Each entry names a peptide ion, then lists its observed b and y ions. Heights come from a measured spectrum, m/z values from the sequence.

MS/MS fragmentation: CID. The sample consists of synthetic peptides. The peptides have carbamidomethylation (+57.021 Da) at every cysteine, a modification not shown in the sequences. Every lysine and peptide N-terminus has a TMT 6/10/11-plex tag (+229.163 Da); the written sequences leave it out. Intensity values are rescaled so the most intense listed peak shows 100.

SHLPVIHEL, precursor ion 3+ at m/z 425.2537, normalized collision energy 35
227.634 5 b2(2+)
284.176 20 b3(2+)
332.703 1 b4(2+)
354.208 100 y6(2+)
382.237 22 b5(2+)
398.203 2 y3
410.750 11 y7(2+)
438.779 2 b6(2+)
454.261 50 b2
507.308 7 b7(2+)
511.287 4 y4
567.345 41 b3
571.830 4 b8(2+)
610.356 3 y5
707.409 39 y6
876.550 1 b6

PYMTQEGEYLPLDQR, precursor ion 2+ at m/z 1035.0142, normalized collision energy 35
303.178 39 y2
418.204 2 y3
490.286 21 b2
545.780 1 y9(2+)
610.301 2 y10(2+)
621.327 22 b3
628.341 42 y5
722.374 16 b4
724.854 2 y12(2+)
741.425 23 y6
850.433 22 b5
904.489 32 y7
979.476 50 b6
1036.497 3 b7
1090.553 46 y9
1165.540 50 b8
1219.595 16 y10
1328.603 60 b9
1347.654 8 y11
1441.687 96 b10
1448.702 21 y12
1538.740 2 b11
1579.742 10 y13
1651.824 5 b12
1742.805 4 y14
1766.851 100 b13
1894.909 7 b14

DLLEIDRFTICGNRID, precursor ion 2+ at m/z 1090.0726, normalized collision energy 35
345.197 5 b1
458.281 5 b2
571.365 6 b3
574.294 2 y5
626.317 11 y10(2+)
700.408 14 b4
734.325 2 y6
740.372 4 y12(2+)
804.894 1 y13(2+)
813.492 4 b5
831.940 1 b12(2+)
847.409 2 y7
861.436 6 y14(2+)
888.961 3 b13(2+)
917.978 100 y15(2+)
928.519 51 b6
948.457 4 y8
967.012 23 b14(2+)
1023.554 37 b15(2+)
1095.525 3 y9
1251.626 18 y10
1332.736 2 b9
1445.820 2 b10
1479.737 2 y12
1776.915 1 b13

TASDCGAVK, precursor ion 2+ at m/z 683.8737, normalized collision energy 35
331.218 9 b1
376.276 40 y1
402.255 10 b2
475.344 15 y2
489.287 9 b3
546.381 3 y3
603.403 19 y4
604.314 100 b4
763.433 86 y5
764.345 21 b5
821.366 5 b6
878.460 15 y6
892.403 20 b7
965.492 21 y7
991.472 30 b8
1036.529 22 y8